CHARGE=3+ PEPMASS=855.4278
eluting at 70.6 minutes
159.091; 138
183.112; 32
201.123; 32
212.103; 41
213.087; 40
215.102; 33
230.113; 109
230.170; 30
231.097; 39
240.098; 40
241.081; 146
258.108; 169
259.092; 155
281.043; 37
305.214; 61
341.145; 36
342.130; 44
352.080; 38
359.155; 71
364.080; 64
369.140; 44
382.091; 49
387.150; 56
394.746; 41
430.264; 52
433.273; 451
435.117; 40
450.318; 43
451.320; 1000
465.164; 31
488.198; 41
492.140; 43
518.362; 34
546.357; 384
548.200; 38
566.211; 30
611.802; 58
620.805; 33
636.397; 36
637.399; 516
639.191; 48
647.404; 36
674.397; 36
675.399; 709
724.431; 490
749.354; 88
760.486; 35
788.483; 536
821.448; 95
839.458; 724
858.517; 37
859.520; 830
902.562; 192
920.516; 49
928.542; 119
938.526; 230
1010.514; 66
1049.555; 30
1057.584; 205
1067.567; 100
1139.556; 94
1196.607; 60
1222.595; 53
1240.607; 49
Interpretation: (tmtpro)-QLELAC(triox)ETQEEVDSWK(tmtpro)
Confidence in the match: 90%
Close rivals: none in contention
Molecular formula: C97[13C]14H176N22[15N]4O40S
Calculated monoisotopic mass: 2563.2609 Da
Precursor error: +0.3 ppm
Share of listed intensity explained: 86%
Protein match: Dynamin-1 (Dnm1, P39053)
Protein positions: 602-617
Organism: Mus musculus
Order not fixed by the main ion series: none
Fragment annotation:
159.091; 138 = immonium W
183.112; 32 = unassigned
201.123; 32 = unassigned
212.103; 41 = internal TQ-H2O
213.087; 40 = internal ET-H2O
215.102; 33 = internal VD
230.113; 109 = internal TQ
230.170; 30 = unassigned
231.097; 39 = internal ET
240.098; 40 = internal QE-H2O
241.081; 146 = internal EE-H2O
258.108; 169 = internal QE
259.092; 155 = internal EE
281.043; 37 = internal C(triox)E
305.214; 61 = intact tag
341.145; 36 = internal ETQ-H2O
342.130; 44 = unassigned
352.080; 38 = internal AC(triox)E
359.155; 71 = internal ETQ
364.080; 64 = internal C(triox)ET-H2O
369.140; 44 = internal QEE-H2O
382.091; 49 = internal C(triox)ET
387.150; 56 = internal QEE
394.746; 41 = unassigned
430.264; 52 = unassigned
433.273; 451 = b1
435.117; 40 = unassigned
450.318; 43 = unassigned
451.320; 1000 = y1
465.164; 31 = internal ELAC(triox)
488.198; 41 = internal ETQE
492.140; 43 = unassigned
518.362; 34 = a2
546.357; 384 = b2
548.200; 38 = unassigned
566.211; 30 = unassigned
611.802; 58 = unassigned
620.805; 33 = unassigned
636.397; 36 = unassigned
637.399; 516 = y2
639.191; 48 = unassigned
647.404; 36 = a3
674.397; 36 = unassigned
675.399; 709 = b3
724.431; 490 = y3
749.354; 88 = unassigned
760.486; 35 = a4
788.483; 536 = b4
821.448; 95 = y4-H2O
839.458; 724 = y4
858.517; 37 = unassigned
859.520; 830 = b5
902.562; 192 = unassigned
920.516; 49 = y5-H2O
928.542; 119 = unassigned
938.526; 230 = y5
1010.514; 66 = b6
1049.555; 30 = y6-H2O
1057.584; 205 = unassigned
1067.567; 100 = y6
1139.556; 94 = b7
1196.607; 60 = y7
1222.595; 53 = b8-H2O
1240.607; 49 = b8

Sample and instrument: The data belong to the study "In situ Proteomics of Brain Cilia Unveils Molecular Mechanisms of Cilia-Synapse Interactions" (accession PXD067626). In terms of species, the sample is from Mus musculus. Sample details: extract: streptavidin-enriched biotinylated proteins. Digest: trypsin. The fragmentation method was HCD.